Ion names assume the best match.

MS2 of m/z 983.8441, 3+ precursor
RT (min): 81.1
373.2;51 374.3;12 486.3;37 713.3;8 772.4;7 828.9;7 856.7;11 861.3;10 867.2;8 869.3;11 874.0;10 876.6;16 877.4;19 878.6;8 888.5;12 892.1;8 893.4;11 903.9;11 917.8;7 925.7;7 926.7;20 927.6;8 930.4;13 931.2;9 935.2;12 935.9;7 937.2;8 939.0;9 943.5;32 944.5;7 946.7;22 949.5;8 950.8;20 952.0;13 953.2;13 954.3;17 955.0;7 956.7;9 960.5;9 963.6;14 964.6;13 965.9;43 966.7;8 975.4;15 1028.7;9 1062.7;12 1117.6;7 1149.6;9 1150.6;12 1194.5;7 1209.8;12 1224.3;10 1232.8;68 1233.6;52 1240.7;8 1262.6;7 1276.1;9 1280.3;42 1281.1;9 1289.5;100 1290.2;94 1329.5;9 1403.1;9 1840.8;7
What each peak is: 373.2 = y3; 486.3 = y4; 876.6 = y7; 1149.6 = y10; 960.5 = y26^3; 1117.6 = b10; 1232.8 = b23^2; 1289.5 = b24^2; 856.7 = b16-H2O^2; 892.1 = b17-H2O^2; 1028.7 = b20-H2O^2; 1280.3 = b24-H2O^2; 1062.7 = y9 or y19^2; 374.3 = y3 isotope
Ranking: {"AVDQSVLLM[Dioxidation]KPDAELSASSVYNLLPEK": "35%"}

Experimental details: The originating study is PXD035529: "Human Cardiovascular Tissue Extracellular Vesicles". The sample: organism: Homo sapiens; material: carotid artery tissue extracellular vesicles. enzyme=trypsin. These are CID spectra acquired on Orbitrap Fusion Lumos. Fragments were measured at unit resolution, so match them within 0.5 m/z.